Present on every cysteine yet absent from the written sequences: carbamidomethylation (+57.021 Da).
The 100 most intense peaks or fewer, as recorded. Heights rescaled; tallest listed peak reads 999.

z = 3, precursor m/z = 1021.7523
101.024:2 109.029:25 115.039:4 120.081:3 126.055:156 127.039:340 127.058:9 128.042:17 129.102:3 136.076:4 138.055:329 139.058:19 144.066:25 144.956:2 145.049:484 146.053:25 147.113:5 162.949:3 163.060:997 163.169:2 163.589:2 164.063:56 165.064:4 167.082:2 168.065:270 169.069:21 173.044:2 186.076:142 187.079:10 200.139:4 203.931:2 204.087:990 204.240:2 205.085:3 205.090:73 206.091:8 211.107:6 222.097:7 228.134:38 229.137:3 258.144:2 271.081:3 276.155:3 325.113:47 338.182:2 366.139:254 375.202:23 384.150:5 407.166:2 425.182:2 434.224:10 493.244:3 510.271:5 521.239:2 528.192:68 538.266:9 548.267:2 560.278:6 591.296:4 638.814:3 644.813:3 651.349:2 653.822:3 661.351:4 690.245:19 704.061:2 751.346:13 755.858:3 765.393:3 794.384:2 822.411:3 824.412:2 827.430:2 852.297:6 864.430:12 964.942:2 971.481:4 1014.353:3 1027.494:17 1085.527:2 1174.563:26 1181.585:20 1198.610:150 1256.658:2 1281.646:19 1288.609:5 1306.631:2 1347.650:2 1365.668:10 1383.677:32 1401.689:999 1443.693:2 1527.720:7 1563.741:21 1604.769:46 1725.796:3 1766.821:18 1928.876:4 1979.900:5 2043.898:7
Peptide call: INFYLN[Glycan:HexNAc2Hex9]GTEK - very likely
Modifications: an N-glycan of composition HexNAc2Hex9 on N6
Monoisotopic mass: 3062.2372 Da
Mass error: -0.7 ppm
Explained intensity: 58%
Cleavages seen: 2 of 9
Neutral mass: 3062.235 Da
Fragment matches: 1401.689: Y1+, 204.087: HexNAc, 138.055: HexNAc fragment, 168.065: HexNAc-2H2O, 366.139: HexHexNAc, 1198.610: Y0+, 186.076: HexNAc-H2O, 205.090: HexNAc isotope, 528.192: Hex2HexNAc, 1604.769: Y2+, 228.134: b2+, 144.066: HexNAc fragment, 375.202: b3+, 169.069: HexNAc-2H2O isotope, 139.058: HexNAc fragment isotope, 1766.821: Y3+, 187.079: HexNAc-H2O isotope, 538.266: int(NFYL), 206.091: HexNAc 2nd isotope, 129.102: y1-H2O+, 229.137: b2+ isotope, 258.144: y2-H2O+, 425.182: int(NFY)

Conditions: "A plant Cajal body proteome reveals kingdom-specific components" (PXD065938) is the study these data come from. The sample was taken from Nicotiana benthamiana. Sample conditions: material: leaf; extract: streptavidin-enriched biotinylated proteins; treatment: biotin labelling; method: Q Exactive HF, top7; pooled peak list. The sample was digested using trypsin. Charge deconvolution was applied to those fragments whose charge was readable.